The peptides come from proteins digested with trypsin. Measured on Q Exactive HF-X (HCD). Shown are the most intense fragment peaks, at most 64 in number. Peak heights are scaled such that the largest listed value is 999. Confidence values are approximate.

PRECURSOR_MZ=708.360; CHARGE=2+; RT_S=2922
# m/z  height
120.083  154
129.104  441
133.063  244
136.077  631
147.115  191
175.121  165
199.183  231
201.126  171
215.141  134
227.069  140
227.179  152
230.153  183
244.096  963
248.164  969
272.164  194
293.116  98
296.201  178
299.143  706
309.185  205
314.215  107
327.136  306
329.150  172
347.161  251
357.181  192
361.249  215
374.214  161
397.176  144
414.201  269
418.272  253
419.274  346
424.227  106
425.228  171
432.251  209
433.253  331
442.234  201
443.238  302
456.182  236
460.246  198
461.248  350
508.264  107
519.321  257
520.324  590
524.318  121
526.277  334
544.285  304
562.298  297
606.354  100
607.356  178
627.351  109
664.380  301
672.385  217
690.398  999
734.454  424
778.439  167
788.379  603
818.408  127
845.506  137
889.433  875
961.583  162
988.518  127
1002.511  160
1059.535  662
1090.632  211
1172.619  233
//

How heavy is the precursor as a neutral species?
1414.705 Da, where the mass equals 2 times (m/z − 1.00728).

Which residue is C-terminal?
Arginine, R.

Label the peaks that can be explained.
175.121 [y1 +R] | 788.379 [y6] | 889.433 [y7 +T] | 1002.511 [y8 +I] | 1059.535 [y9 +G] | 1172.619 [y10 +L] | 244.096 [b2 +DQ] | 357.181 [b3 +L] | 414.201 [b4 +G] | 227.069 [b2-NH3] | 397.176 [b4-NH3] | 272.164 [int. GIT]

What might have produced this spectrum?
DQLGITPQSWDR
Posterior probability: 99%
Could also be: none

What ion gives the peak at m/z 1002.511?
Assignment for m/z 1002.511: y8, i.e. the last 8 residues (ITPQSWDR), charge 1+.

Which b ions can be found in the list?
b2, b3 and b4.

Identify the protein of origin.
Uncharacterized protein (CKN69_01560, A0A7Z8D0K8, Carnobacterium divergens), residues 26 to 37; it is shared, with other genes numbering 2.